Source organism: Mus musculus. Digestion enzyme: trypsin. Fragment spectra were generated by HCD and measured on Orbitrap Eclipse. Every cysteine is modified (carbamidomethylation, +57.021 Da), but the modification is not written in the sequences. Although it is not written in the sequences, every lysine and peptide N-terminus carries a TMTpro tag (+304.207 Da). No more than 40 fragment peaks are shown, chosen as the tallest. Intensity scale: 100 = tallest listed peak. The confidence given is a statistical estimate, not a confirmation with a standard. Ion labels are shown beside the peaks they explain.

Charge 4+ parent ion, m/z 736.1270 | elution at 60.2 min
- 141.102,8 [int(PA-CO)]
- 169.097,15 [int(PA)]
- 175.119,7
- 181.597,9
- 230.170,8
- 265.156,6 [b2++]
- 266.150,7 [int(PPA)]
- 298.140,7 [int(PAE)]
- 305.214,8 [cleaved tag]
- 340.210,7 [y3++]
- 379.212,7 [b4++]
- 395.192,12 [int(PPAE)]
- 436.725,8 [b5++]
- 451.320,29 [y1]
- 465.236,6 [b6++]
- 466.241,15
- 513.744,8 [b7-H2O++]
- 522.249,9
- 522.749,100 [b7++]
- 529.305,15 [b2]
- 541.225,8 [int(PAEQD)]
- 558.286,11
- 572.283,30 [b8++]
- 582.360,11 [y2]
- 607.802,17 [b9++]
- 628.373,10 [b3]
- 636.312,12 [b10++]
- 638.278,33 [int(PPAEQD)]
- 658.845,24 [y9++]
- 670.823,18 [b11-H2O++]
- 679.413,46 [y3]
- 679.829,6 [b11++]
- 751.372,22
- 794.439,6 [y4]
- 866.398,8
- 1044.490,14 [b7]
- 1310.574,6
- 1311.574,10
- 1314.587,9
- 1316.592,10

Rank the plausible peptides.
SHVEDGDVAGSPAVPPAEQDPMK
P(correct): 99%

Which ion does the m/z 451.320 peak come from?
m/z 451.320 = y1; the last residue (K), charge 1+.